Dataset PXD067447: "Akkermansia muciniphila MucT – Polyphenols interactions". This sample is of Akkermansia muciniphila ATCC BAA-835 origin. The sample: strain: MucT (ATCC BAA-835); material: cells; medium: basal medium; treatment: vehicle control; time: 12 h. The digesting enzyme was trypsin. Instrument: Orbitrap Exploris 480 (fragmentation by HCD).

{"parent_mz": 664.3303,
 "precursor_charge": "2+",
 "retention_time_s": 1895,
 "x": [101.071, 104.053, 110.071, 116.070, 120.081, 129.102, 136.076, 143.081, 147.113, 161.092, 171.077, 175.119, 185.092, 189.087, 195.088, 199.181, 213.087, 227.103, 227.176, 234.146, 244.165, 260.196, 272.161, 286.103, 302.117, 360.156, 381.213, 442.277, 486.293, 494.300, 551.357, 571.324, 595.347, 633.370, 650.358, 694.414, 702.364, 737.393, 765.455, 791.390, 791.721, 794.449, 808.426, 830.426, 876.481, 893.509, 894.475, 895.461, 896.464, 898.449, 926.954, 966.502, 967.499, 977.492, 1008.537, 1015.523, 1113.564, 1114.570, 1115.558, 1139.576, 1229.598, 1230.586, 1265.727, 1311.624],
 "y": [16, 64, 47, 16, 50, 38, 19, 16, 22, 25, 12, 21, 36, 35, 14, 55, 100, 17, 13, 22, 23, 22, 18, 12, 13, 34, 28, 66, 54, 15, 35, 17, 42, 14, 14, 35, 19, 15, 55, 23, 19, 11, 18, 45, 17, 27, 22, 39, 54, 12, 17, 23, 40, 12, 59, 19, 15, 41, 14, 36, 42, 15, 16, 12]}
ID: STMDQAVTLFSK, probability 99%
Intensity explained: 35%; Protein's organism: Akkermansia muciniphila
Peaks accounted for: 101.07 = imm. Q, 104.05 = imm. M, 120.08 = imm. F, 129.10 = y1-H2O, 147.11 = y1, 161.09 = a2, 171.08 = b2-H2O, 189.09 = b2, 234.15 = y2, 272.16 = internal AVT, 302.12 = b3-H2O, 381.21 = y3, 494.30 = y4, 595.35 = y5, 694.41 = y6, 765.46 = y7, 876.48 = y8-NH3, 893.51 = y8, 1008.54 = y9, 1139.58 = y10